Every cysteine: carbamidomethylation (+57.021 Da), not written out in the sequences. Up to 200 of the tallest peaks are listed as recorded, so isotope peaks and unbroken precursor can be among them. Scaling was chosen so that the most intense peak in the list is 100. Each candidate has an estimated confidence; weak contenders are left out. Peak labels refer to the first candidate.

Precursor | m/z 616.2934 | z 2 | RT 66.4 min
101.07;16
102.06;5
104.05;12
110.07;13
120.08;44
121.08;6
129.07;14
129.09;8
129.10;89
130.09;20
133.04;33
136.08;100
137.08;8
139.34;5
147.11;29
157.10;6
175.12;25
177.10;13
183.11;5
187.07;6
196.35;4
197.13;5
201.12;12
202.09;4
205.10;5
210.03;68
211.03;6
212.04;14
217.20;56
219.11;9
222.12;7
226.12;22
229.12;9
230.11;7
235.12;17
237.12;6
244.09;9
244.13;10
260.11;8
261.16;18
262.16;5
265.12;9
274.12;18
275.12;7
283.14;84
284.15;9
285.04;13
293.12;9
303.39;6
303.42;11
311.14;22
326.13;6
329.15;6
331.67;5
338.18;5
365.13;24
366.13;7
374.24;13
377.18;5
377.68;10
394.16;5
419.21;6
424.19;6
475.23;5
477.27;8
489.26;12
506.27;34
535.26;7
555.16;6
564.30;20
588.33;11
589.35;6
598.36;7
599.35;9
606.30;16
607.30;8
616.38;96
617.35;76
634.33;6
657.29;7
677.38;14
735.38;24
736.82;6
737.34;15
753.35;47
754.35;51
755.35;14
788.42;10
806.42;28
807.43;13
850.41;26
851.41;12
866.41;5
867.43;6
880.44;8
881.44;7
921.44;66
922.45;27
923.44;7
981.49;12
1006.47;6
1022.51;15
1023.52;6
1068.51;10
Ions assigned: 101.07 = imm(Q), 120.08 = imm(F), 121.08 = imm(F)+i, 136.08 = imm(Y), 137.08 = imm(Y)+i, 175.12 = y1, 283.14 = a2, 284.15 = a2+i, 311.14 = b2, 338.18 = y2, 506.27 = y4, 634.33 = y5, 735.38 = y6, 850.41 = y7, 851.41 = y7+i, 921.44 = y8, 922.45 = y8+i, 1068.51 = y9
Likeliest peptide: YFADTQPAYR (confidence 0.99)
Mods: none
Molecular formula: C57H78N14O17
Theoretical neutral mass: 1230.5669 Da
Matched intensity: 29%
Backbone bonds with an ion: 8 of 9
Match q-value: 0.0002
Source protein: Volume-regulated anion channel subunit LRRC8A (LRRC8A, Q8IWT6)
Residues: 9-18
Taxon: Homo sapiens
Observed mass: 1230.572 Da
Residues whose order the peaks leave open: P7-A8
Looks chimeric with: AGDKPHMQTYEVDLNK, 3+, precursor 615.97. Ions: 129.07 = b2, 147.11 = y1, 244.09 = b3, 261.16 = y2, 374.24 = y3, 588.33 = y5, 606.30 = b6, 737.34 = b7, 880.44 = y7, 981.49 = y8

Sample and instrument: In terms of species, the sample is from Homo sapiens. The sample was digested using trypsin. Spectra were recorded on Q Exactive HF using HCD fragmentation.